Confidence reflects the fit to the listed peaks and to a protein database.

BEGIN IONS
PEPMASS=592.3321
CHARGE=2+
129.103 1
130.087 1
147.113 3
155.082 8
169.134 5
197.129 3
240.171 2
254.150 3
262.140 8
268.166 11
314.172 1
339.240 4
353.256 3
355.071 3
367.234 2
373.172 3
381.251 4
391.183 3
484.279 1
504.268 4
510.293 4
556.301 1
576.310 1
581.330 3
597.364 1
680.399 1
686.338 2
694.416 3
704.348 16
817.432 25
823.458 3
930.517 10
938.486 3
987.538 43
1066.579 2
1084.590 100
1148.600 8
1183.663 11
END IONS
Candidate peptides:
1) VPGLLEALEDK: 99%
Mods: none; Explained intensity: 91%; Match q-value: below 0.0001; Protein match: Sulfide:quinone oxidoreductase, mitochondrial (LOC113494746, A0A7E5VLC4); Position in protein: 141-151; Observed mass: 1182.650 Da; Order not fixed by the main ion series: E6-A7
Explained peaks: {"129.103": "y1-H2O", "130.087": "y1-NH3", "147.113": "y1", "155.082": "int(PG)", "169.134": "a2", "197.129": "b2", "254.150": "b3", "262.140": "y2", "268.166": "int(PGL)", "314.172": "int(LEA)", "339.240": "a4", "367.234": "b4", "373.172": "y3-H2O", "381.251": "int(PGLL)", "391.183": "y3", "504.268": "y4", "510.293": "int(PGLLE)", "581.330": "int(PGLLEA)", "680.399": "b7", "686.338": "y6-H2O", "704.348": "y6", "817.432": "y7", "930.517": "y8", "987.538": "y9", "1066.579": "y10-H2O", "1084.590": "y10", "1183.663": "parent"}

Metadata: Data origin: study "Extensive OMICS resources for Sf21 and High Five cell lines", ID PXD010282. Species in the dataset: Spodoptera frugiperda and Trichoplusia ni. Sample details: strain: High Five; material: cells; extract: tryptic peptides, high pH reversed-phase prefractionated; method: MaxQuant Andromeda peak list, HCD FTMS. Digest: trypsin. Note that fragments of known charge are reported as if singly charged.